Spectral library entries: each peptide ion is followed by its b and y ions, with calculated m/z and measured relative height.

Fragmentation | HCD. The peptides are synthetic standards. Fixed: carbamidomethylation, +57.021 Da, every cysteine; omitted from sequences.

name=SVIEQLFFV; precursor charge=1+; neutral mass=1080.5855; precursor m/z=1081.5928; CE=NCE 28
187.11	24% = b2
265.15	22% = y2
300.19	52% = b3
412.22	9% = y3
429.23	55% = b4
557.29	74% = b5
653.37	8% = y5
670.38	100% = b6
817.45	30% = b7

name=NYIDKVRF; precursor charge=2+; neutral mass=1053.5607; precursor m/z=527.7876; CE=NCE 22
166.09	14% = y1
278.11	58% = b2
322.19	11% = y2
389.23	28% = y6^2
391.20	27% = b3
421.26	11% = y3
445.25	31% = b7^2
470.77	31% = y7^2
506.22	11% = b4
549.35	21% = y4
664.38	74% = y5
733.39	3% = b6
777.46	100% = y6
940.53	4% = y7

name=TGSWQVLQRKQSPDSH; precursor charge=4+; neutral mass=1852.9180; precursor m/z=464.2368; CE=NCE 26
156.08	20% = y1
159.08	29% = b2
228.10	4% = y4^2
243.11	25% = y2
358.14	1% = y3
399.21	8% = y10^3
432.23	5% = y11^3
455.19	6% = y4
474.92	13% = y12^3
477.74	6% = y8^2
536.95	35% = y13^3
537.95	4% = b14^3
541.77	34% = y9^2
565.96	76% = y14^3
584.96	100% = y15^3
598.31	64% = y10^2
647.85	49% = y11^2
659.31	4% = b6
670.28	2% = y6
711.88	29% = y12^2
804.92	3% = y13^2

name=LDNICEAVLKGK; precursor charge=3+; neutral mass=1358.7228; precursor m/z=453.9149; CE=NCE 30
147.11	11% = y1
204.13	45% = y2
229.12	48% = b2
272.69	4% = y5^2
308.21	4% = y6^2
332.23	46% = y3
343.16	42% = b3
445.31	66% = y4
452.75	47% = y8^2
456.25	8% = b4
509.29	25% = y9^2
544.38	42% = y5
566.31	26% = y10^2
615.42	53% = y6
616.28	2% = b5
623.83	46% = y11^2
744.46	45% = y7
745.32	8% = b6
904.49	100% = y8
1017.58	8% = y9

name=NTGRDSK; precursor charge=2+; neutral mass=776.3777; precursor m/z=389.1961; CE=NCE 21
147.11	6% = y1
216.10	9% = b2
234.14	87% = y2
332.17	16% = y6^2
349.17	1% = y3
544.25	100% = b5
562.29	30% = y5
631.28	6% = b6
663.34	10% = y6

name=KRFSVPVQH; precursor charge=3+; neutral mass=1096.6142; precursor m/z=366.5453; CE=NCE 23
156.08	23% = y1
240.63	100% = y4^2
260.16	3% = b4^2
284.14	10% = y2
309.69	32% = b5^2
358.22	4% = b6^2
383.20	11% = y3
407.75	3% = b7^2
432.27	3% = b3
471.78	7% = b8^2
480.26	100% = y4
485.27	3% = y8^2
519.30	6% = b4
579.32	1% = y5
618.37	31% = b5
814.49	3% = b7

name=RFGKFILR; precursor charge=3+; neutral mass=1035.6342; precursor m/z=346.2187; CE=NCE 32
175.12	89% = y1
288.20	86% = y2
304.18	16% = b2
318.68	9% = b5^2
361.20	45% = b3
401.29	100% = y3
489.29	62% = b4
548.36	56% = y4
636.36	5% = b5
733.47	3% = y6